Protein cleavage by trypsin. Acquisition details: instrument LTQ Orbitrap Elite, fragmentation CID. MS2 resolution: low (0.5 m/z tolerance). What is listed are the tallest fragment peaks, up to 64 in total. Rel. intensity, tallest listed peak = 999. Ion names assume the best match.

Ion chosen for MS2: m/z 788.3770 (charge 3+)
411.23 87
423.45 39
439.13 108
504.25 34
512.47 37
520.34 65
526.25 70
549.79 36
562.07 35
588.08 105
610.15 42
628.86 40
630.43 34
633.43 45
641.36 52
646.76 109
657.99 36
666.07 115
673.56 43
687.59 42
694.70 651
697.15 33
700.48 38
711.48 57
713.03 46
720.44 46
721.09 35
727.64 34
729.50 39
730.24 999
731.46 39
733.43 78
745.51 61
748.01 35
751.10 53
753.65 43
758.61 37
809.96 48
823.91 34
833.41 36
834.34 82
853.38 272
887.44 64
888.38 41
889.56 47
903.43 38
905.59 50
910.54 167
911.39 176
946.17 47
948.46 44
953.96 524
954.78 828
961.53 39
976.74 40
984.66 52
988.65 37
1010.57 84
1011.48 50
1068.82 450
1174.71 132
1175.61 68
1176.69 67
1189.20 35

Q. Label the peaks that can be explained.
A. 520.34 -> y4, 633.43 -> y5 +L, 833.41 -> y7 +EA, 948.46 -> y8 +D, 1174.71 -> y10 +PE, 588.08 -> y10 2+, 666.07 -> y11 2+ +R, 694.70 -> y12 2+ +G, 730.24 -> y13 2+ +A, 853.38 -> y15 2+ +FV, 910.54 -> y16 2+ +D, 953.96 -> y17 2+ +S, 1010.57 -> y18 2+ +I, 439.13 -> b4-H2O, 526.25 -> b5-H2O, 887.44 -> b8-H2O, 888.38 -> b8-H2O 13C, 1175.61 -> y10 13C

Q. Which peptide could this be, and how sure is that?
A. {"EVDISDFVAGRPEDEALDVMR": "99%"}